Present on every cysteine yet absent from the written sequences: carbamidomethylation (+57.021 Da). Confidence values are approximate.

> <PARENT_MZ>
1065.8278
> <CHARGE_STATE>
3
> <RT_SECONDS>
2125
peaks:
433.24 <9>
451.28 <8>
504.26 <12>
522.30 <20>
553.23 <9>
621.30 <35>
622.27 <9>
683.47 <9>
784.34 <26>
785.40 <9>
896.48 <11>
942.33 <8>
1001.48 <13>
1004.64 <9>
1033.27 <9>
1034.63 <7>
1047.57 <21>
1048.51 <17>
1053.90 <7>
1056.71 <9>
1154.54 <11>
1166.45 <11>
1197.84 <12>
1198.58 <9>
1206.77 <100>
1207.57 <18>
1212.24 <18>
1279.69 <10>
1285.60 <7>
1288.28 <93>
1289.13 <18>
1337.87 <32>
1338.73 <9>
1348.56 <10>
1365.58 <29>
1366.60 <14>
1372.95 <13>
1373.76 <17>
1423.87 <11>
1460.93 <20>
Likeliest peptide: [Gln->pyro-Glu]-QTHTAVYPSLNSSSVFQPNPDNHSVNDEK
Chance of being right: 0.90
Lower-ranked matches: none
Mods: cyclisation to pyroglutamate on the N-terminus
Theoretical neutral mass: 3194.4541 Da
Share of listed intensity explained: 66%
Bonds covered: 9 of 28
Order taken from the database: Q1-H3, P8-Q17, P18-N19, P20-D21, N22-D27, E28-K29
Annotated peaks:
b(4)-H2O: 433.24
b(4): 451.28
b(5)-H2O: 504.26
b(5): 522.30
b(6): 621.30
b(6) 13C: 622.27
y(12)^2: 683.47
b(7): 784.34
b(7) 13C: 785.40
y(8): 942.33
y(10): 1154.54
y(22)^2: 1206.77
y(23)^2: 1288.28
y(24)^2: 1337.87
y(12)-NH3: 1348.56
y(12): 1365.58
y(12) 13C: 1366.60
y(25)^2: 1372.95
y(26)^2: 1423.87
b(27)^2: 1460.93

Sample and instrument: The sample: run type: standard; material: synthetic tryptic peptide pool. MS instrument: Orbitrap Fusion ETD | fragmentation: CID. The fragment scans are low resolution (about ±0.5 m/z). Source: synthetic peptides.